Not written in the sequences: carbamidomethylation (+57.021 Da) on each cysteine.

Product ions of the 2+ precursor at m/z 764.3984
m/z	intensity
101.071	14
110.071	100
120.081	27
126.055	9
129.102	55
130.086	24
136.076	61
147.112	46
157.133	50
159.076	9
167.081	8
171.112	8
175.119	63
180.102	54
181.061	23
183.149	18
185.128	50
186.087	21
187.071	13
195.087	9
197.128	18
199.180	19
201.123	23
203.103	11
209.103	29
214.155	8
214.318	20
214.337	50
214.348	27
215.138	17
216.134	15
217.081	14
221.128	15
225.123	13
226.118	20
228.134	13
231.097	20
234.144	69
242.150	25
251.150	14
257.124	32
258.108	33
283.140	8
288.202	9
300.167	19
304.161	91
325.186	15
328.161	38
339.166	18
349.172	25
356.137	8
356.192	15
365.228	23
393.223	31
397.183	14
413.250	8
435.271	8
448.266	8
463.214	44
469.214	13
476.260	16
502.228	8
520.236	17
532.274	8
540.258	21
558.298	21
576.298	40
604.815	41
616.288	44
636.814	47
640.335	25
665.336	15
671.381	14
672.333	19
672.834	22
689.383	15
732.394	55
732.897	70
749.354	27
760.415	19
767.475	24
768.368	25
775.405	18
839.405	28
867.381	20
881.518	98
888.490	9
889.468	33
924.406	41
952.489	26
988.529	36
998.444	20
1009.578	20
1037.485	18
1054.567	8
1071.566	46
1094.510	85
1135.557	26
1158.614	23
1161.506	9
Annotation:
110.071: immonium H
129.102: y1-H2O
130.086: y1-NH3
147.112: y1
157.133: a2
185.128: b2
216.134: y2-H2O
234.144: y2
349.172: y3
356.137: int(AHM(ox))
365.228: a4
393.223: b4
463.214: y4
476.260: b5-CH4SO
540.258: b5
576.298: y5
604.815: y11-CH4SO 2+
636.814: y11 2+
640.335: y12-CH4SO 2+
672.333: y12 2+
672.834: y12 2+ iso1
689.383: y6
732.394: parent-CH4SO 2+
732.897: parent-CH4SO 2+ iso1
760.415: y7
768.368: b7
775.405: b8-CH4SO
839.405: b8
888.490: b9-CH4SO
889.468: y8
952.489: b9
988.529: y9
1071.566: y10-CH4SO
1135.557: y10
Putative IDs:
* AIAHM(ox)VEAILNDSK (99%)
Formula: C65H110N18O22S
Monoisotopic mass: 1526.7763 Da
Intensity explained: 43%
Measured neutral mass: 1526.782 Da
Order not shown by the fragments: A1-I2

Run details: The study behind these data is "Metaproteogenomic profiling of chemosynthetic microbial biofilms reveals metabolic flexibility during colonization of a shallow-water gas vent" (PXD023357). The peptides result from digestion with trypsin.